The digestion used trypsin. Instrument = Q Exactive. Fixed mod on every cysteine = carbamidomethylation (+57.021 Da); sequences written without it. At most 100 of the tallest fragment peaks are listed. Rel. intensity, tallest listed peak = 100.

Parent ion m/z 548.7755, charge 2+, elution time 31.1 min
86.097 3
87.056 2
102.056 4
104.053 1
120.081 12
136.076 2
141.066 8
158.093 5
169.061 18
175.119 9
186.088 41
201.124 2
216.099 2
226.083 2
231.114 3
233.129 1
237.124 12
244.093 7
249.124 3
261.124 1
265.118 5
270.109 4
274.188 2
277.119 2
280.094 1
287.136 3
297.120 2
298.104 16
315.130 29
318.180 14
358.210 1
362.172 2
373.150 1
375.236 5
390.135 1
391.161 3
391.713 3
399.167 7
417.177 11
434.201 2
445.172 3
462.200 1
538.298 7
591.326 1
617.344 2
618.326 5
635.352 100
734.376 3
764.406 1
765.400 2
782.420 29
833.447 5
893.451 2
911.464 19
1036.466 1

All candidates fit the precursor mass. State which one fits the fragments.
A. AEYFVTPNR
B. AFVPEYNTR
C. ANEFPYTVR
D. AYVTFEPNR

The answer is ANEFPYTVR, option C. Matches among the b and y ions: 1 for A, 2 for B, 12 for C and 1 for D.

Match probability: 99%
Peak annotations:
| m/z | ion |
|---|---|
| 175.119 | y1 |
| 274.188 | y2 |
| 375.236 | y3 |
| 538.298 | y4 |
| 635.352 | y5 |
| 318.180 | y5++ |
| 782.420 | y6 |
| 391.713 | y6++ |
| 911.464 | y7 |
| 186.088 | b2 |
| 315.130 | b3 |
| 462.200 | b4 |
| 358.210 | y3-NH3 |
| 617.344 | y5-H2O |
| 618.326 | y5-NH3 |
| 764.406 | y6-H2O |
| 765.400 | y6-NH3 |
| 893.451 | y7-H2O |
| 169.061 | b2-NH3 |
| 297.120 | b3-H2O |
| 298.104 | b3-NH3 |
| 445.172 | b4-NH3 |
| 158.093 | a2 |
| 287.136 | a3 |
| 434.201 | a4 |
| 201.124 | TV internal |
| 216.099 | NE-CO internal |
| 226.083 | NE-H2O internal |
| 233.129 | PY-CO internal |
| 237.124 | YT-CO internal |
| 244.093 | NE internal |
| 249.124 | EF-CO internal |
| 261.124 | PY internal |
| 265.118 | YT internal |
| 277.119 | EF internal |
| 362.172 | PYT internal |
| 373.150 | NEF-H2O internal |
| 391.161 | NEF internal |
| 87.056 | imm N |
| 102.056 | imm E |
| 120.081 | imm F |
| 136.076 | imm Y |